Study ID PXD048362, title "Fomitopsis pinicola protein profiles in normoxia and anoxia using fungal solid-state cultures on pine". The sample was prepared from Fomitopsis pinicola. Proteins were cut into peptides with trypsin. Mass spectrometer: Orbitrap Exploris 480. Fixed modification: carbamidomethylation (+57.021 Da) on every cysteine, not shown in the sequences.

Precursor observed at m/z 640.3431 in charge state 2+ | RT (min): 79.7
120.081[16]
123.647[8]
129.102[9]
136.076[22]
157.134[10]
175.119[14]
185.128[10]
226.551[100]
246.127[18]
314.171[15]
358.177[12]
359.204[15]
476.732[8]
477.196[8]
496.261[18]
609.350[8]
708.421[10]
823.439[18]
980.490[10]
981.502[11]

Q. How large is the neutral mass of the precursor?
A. Take the m/z, subtract 1.00728, multiply what remains by 2, and you get 1278.672 Da.

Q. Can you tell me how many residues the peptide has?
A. Length: 11 residues.

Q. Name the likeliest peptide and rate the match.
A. {"(pyro)-QFVVDVLHPSR": "99%"}

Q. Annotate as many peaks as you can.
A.
- y7, 823.439
- y4, 496.261
- imm. F, 120.081
- internal VVD, 314.171
- y3, 359.204
- y1, 175.119
- b3, 358.177
- y6, 708.421
- y5, 609.350

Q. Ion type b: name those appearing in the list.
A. b3.

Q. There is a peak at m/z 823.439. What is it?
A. The ion y7 accounts for m/z 823.439: the last 7 residues (DVLHPSR), charge 1+.

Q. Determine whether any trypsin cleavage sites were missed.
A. There are none.